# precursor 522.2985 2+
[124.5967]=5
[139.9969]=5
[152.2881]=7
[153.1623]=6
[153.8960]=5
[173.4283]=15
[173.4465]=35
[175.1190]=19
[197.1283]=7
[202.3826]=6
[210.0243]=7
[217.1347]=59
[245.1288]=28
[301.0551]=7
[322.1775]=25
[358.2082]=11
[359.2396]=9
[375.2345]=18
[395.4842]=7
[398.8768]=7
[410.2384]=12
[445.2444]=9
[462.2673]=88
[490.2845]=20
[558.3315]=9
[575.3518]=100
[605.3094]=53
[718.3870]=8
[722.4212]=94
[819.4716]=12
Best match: [Gln->pyro-Glu]-QLPFLSSLR
Certainty: very strong, 99%
Also possible: none found
Mods: cyclisation to pyroglutamate on the N-terminus
Molecular formula: C49H78N12O13
Theoretical neutral mass: 1042.5811 Da
Precursor mass error: +1.3 ppm
Intensity explained: 71%
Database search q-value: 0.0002
Protein's organism: Mus musculus
Stretches of unproven order: Q1-L2, S7-L8
Peak labels:
y1	175.1190
a2	197.1283
PF-CO internal	217.1347
PF internal	245.1288
b3	322.1775
y3-NH3	358.2082
y3	375.2345
y7^2+	410.2384
y4-NH3	445.2444
y4	462.2673
y5-NH3	558.3315
y5	575.3518
y6	722.4212
y7	819.4716

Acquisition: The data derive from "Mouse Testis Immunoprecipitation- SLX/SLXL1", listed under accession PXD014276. The biological material was derived from Mus musculus. Testis lysate IP with SLX/SLXL1 antibody on protein A Dynabeads, on-bead trypsin digestion, C18 desalting, nano LC (C18 50 cm, 180 min gradient), Orbitrap Fusion, data-dependent CID. Conditions of this sample: material: testis lysate; treatment: SLX/SLXL1 antibody immunoprecipitation. Digested with trypsin. These are HCD spectra.